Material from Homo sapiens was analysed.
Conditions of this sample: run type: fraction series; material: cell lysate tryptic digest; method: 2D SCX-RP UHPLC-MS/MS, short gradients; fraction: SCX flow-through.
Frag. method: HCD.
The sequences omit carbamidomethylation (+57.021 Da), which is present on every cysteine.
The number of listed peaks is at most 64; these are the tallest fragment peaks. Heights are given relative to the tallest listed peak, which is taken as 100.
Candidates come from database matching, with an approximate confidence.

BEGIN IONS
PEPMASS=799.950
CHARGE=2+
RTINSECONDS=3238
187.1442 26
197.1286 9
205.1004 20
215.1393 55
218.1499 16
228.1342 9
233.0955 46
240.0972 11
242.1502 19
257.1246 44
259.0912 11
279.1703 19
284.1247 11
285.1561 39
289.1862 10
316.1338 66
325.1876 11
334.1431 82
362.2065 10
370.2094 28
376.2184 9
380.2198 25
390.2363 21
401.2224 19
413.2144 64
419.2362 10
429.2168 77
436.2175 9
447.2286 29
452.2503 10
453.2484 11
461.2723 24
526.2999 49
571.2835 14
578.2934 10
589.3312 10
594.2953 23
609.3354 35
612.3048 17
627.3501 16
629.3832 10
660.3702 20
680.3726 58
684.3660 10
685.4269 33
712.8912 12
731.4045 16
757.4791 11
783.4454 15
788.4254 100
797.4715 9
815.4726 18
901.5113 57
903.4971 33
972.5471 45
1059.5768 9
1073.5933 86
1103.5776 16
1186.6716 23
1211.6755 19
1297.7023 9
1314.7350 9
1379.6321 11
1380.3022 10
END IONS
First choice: [Carbamyl]-IQQLTALGAAQATAKA
Conf.: firm, 99%
Competing matches: nothing close
Matched intensity: 54% | Bonds covered: 13 of 15 | Precursor neutral mass: 1597.885 Da
Peaks accounted for: {"int LT-CO": 187.14, "int LT-H2O": 197.13, "int LT": 215.14, "y_2": 218.15, "int QL": 242.15, "int QQ": 257.12, "b_2": 285.16, "y_3": 289.19, "int QQL": 370.21, "y_4": 390.24, "b_3": 413.21, "y_5": 461.27, "b_4": 526.30, "y_6": 589.33, "b_5-H2O": 609.34, "b_5": 627.35, "y_7": 660.37, "b_6-H2O": 680.37, "y_15-H2O++": 712.89, "y_8": 731.40, "y_9": 788.43, "y_10": 901.51, "y_11": 972.55, "y_12": 1073.59, "y_13": 1186.67, "y_14-NH3": 1297.70, "y_14": 1314.74}